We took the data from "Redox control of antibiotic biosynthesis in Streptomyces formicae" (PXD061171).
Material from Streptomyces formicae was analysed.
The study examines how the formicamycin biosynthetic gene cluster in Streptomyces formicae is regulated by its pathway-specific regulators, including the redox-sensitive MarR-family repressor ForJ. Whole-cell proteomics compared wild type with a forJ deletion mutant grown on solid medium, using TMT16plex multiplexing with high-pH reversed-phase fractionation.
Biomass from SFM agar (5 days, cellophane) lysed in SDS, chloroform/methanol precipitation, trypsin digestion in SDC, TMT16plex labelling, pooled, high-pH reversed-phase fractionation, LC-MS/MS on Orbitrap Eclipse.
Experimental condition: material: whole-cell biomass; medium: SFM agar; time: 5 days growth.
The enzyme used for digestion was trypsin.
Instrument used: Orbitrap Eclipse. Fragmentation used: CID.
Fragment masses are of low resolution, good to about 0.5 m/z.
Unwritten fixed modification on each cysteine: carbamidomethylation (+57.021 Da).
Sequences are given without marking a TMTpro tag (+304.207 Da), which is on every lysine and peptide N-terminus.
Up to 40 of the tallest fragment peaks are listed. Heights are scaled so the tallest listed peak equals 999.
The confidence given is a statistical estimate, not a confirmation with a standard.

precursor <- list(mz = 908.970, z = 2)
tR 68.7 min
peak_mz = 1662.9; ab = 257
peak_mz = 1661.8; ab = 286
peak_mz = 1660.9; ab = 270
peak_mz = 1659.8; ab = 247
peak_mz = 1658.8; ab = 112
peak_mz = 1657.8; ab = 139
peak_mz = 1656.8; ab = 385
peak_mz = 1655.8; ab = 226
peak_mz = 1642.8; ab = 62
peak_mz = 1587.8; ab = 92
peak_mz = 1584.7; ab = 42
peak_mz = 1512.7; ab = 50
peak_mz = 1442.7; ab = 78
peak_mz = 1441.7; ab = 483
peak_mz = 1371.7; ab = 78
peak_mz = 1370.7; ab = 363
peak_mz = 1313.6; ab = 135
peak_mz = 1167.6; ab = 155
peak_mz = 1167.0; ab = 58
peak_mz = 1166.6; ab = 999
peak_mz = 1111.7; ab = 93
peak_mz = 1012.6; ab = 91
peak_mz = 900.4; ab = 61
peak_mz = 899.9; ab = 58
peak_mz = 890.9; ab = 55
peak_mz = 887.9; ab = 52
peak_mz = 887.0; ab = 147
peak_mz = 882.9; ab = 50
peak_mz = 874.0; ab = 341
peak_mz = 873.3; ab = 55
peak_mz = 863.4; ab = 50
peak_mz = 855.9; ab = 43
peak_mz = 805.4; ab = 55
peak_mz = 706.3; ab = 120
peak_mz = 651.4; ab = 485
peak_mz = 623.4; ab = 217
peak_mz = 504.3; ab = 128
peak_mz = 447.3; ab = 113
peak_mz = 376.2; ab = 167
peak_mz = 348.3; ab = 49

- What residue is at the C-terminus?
  Arginine (R)

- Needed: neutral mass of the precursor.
  The value is 1815.925 Da, the product of (m/z − 1.00728) and 2.

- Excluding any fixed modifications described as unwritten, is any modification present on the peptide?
  Negative.

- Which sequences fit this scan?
  1. AAGFPYTVTNCGVR	99%

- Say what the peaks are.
  y6: 706.3
y7: 805.4
y10: 1166.6
y11: 1313.6
y12: 1370.7
y13: 1441.7
b1: 376.2
b2: 447.3
b3: 504.3
b4: 651.4
b7: 1012.6
b8: 1111.7
b13: 1642.8
a1: 348.3
a4: 623.4
p-18^2+: 899.9
y12 13C: 1371.7
y13 13C: 1442.7

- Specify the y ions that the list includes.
  y6, y7, y10, y11, y12 and y13.

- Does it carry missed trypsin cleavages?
  No.

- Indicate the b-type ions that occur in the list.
  b1, b2, b3, b4, b7, b8 and b13.